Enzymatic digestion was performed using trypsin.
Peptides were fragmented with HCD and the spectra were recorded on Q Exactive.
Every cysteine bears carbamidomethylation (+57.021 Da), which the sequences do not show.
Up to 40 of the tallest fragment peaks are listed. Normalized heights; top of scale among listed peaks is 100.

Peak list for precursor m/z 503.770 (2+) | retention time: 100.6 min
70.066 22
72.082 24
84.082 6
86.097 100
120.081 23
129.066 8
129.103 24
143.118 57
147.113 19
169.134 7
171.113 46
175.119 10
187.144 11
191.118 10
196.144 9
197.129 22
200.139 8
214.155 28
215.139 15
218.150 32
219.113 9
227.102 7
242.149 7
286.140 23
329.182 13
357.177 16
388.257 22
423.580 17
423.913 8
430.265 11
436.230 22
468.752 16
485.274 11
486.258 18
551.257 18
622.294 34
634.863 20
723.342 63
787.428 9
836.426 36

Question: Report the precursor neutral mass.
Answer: Subtract 1.00728 from the m/z and multiply the result by 2: 1005.525 Da.

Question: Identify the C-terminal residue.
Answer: Arginine, R.

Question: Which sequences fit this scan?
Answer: AVITADGGFR, 99%

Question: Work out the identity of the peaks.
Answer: {"175.119": "y1", "436.230": "y4", "551.257": "y5", "622.294": "y6", "723.342": "y7", "836.426": "y8", "171.113": "b2", "143.118": "a2", "187.144": "internal-IT-CO", "197.129": "internal-IT-H2O", "215.139": "internal-IT", "72.082": "V immonium", "86.097": "L/I immonium", "120.081": "F immonium"}